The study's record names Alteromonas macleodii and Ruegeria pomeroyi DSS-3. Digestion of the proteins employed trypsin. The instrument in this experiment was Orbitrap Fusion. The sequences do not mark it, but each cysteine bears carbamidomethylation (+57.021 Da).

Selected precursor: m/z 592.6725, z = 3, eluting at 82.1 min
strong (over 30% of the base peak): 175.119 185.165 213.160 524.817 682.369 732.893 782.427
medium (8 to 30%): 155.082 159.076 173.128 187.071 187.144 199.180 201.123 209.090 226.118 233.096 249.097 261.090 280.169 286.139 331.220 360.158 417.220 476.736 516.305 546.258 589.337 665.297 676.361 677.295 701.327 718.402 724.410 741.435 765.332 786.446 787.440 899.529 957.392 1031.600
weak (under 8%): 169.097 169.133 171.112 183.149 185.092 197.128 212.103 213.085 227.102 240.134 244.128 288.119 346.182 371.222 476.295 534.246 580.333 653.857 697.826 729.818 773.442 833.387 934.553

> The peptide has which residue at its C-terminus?
Arginine [R].

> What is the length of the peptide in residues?
Length: 16 residues.

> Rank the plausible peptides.
LVVTGEEPPLPLAERR
Est. probability: 99%
Alternative assignments: none in contention

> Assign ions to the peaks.
m/z 175.119: y1
m/z 331.220: y2
m/z 741.435: y6
m/z 371.222: y6++
m/z 476.295: y8++
m/z 524.817: y9++
m/z 589.337: y10++
m/z 653.857: y11++
m/z 682.369: y12++
m/z 732.893: y13++
m/z 782.427: y14++
m/z 213.160: b2
m/z 724.410: y6-NH3
m/z 934.553: y8-NH3
m/z 1031.600: y9-NH3
m/z 516.305: y9-NH3++
m/z 580.333: y10-H2O++
m/z 185.165: a2
m/z 159.076: int. TG
m/z 173.128: int. VT-CO
m/z 187.071: int. GE
m/z 201.123: int. VT
m/z 209.090: int. EP-H2O
m/z 227.102: int. EP
m/z 288.119: int. TGE
Likely interfering peptide: EMVIVTGGGPGVMEAGNR (3+), giving b2 261.090, y3 346.182, b3 360.158, y4 417.220, y8 833.387